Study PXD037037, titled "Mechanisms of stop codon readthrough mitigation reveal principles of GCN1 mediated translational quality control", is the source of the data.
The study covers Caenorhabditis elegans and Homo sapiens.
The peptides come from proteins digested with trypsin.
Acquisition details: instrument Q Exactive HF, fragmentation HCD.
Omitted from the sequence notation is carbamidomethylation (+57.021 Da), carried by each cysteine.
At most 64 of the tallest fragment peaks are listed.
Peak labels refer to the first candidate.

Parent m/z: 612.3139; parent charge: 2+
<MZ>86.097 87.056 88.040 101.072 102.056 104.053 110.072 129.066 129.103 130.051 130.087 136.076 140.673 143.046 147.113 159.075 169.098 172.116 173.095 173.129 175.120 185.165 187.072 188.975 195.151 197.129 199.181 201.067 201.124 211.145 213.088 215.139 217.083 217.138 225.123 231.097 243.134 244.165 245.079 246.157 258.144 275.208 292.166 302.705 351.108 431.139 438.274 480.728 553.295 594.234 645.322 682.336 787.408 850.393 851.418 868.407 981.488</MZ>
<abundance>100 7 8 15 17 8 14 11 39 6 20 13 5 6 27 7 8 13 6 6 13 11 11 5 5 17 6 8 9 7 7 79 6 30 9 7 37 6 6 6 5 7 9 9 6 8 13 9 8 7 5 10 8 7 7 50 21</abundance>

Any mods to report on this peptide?
Nope.

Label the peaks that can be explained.
147.113 -> y1, 275.208 -> y2, 438.274 -> y3, 553.295 -> y4, 682.336 -> y5, 868.407 -> y7, 981.488 -> y8, 243.134 -> b2, 129.103 -> y1-H2O, 130.087 -> y1-NH3, 850.393 -> y7-H2O, 225.123 -> b2-H2O, 102.056 -> a1, 215.139 -> a2, 159.075 -> int(GE-CO), 187.072 -> int(GE), 217.083 -> int(ED-CO), 245.079 -> int(ED), 292.166 -> int(YK), 431.139 -> int(GEED), 86.097 -> immonium L/I, 88.040 -> immonium D, 136.076 -> immonium Y

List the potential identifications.
ELIGEEDYKK [99%]

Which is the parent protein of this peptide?
CAAX prenyl protease 1 homolog (fce-1, Q9XVE5, Caenorhabditis elegans), residues 44 to 53.

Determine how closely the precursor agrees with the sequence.
+4.2 ppm, based on a calculated m/z of 612.3113.